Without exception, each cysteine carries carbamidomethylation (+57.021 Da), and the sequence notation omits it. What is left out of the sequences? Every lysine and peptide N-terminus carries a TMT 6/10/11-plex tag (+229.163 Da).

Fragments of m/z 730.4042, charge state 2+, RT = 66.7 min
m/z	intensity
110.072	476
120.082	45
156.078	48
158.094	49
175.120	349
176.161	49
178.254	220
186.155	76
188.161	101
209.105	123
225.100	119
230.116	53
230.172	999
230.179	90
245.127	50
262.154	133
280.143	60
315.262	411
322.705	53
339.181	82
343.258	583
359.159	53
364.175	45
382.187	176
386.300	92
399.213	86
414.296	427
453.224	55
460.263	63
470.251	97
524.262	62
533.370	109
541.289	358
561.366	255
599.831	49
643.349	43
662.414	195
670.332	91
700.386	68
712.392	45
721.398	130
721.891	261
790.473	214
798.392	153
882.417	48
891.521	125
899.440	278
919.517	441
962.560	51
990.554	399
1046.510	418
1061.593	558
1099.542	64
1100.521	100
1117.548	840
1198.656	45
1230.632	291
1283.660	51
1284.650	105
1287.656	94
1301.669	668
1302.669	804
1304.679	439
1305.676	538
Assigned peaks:
- y1 +R, 175.120
- y2 +S, 262.154
- y3 +H, 399.213
- y4 +A, 470.251
- y5 +A, 541.289
- y6 +E, 670.332
- y7 +Q, 798.392
- y8 +T, 899.440
- y9 +F, 1046.510
- y10 +A, 1117.548
- b1 +L, 343.258
- b2 +A, 414.296
- b3 +F, 561.366
- b4 +T, 662.414
- b5 +Q, 790.473
- b6 +E, 919.517
- b7 +A, 990.554
- b8 +A, 1061.593
- b9 +H, 1198.656
- b9++, 599.831
- b10++ +S, 643.349
- y1-NH3, 158.094
- y2-NH3, 245.127
- y3-NH3, 382.187
- y4-NH3, 453.224
- y5-NH3, 524.262
- y8-NH3, 882.417
- y10-H2O, 1099.542
- y10-NH3, 1100.521
- a1, 315.262
- a2, 386.300
- a3, 533.370
- a6, 891.521
- a7, 962.560
- p-H2O++, 721.398
- p-NH3++, 721.891
- AH internal, 209.105
- HS internal, 225.100
- TQ internal, 230.116
- AAH internal, 280.143
- TQE internal, 359.159
- Imm-H, 110.072
- Imm-F, 120.082
- tag ion, 230.172
First choice: LAFTQEAAHSR
Posterior probability: 99%
Mods: only the fixed ones | Formula: C61[13C]4H103N18[15N]O19 | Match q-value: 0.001 | Source protein: L-aspartate oxidase (Dhaf_0157, B8FZE2) | Species: Desulfitobacterium hafniense | Neutral mass: 1458.794 Da | Residues whose order the peaks leave open: none

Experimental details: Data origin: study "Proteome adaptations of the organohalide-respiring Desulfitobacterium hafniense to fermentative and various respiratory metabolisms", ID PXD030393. Sample origin: Desulfitobacterium hafniense DCB-2. Sample conditions: strain: DCB-2; material: cells; extract: OFF-Gel peptide fraction; fraction: 10. The proteins underwent trypsin digestion. For these measurements the instrument was Orbitrap Fusion Lumos and fragmentation was done by HCD.